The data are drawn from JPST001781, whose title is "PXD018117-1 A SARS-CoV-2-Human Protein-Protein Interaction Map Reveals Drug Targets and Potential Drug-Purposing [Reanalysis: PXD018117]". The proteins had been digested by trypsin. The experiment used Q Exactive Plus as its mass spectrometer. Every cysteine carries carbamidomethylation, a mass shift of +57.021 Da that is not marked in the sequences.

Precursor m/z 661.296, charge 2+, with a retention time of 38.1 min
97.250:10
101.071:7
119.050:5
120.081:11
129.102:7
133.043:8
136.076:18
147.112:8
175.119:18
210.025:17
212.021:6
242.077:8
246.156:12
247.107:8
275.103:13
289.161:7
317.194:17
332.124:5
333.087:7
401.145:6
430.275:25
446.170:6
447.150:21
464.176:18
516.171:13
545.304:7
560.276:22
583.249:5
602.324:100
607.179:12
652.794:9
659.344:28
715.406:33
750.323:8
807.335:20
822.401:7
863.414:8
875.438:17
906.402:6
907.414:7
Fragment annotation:
175.119	y1 +R
246.156	y2 +A
317.194	y3 +A
430.275	y4 +I
545.304	y5 +D
602.324	y6 +G
715.406	y7 +L
875.438	y8 +C
275.103	b2 +(-17.03)-QY
332.124	b3 +G
447.150	b4 +D
607.179	b5 +C
247.107	a2
333.087	internal GDC
446.170	internal GDCL
101.071	imm(Q)
133.043	imm(C(cam))
136.076	imm(Y)
Top hit: (-17.03)-QYGDCLGDIAAR
Chance of being right: 0.99
Mods: cyclisation to pyroglutamate on the N-terminus
Formula: C55H84N16O20S
Calculated mass: 1320.5769 Da
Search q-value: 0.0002
Precursor neutral mass: 1320.577 Da
Order taken from the database: Q1-Y2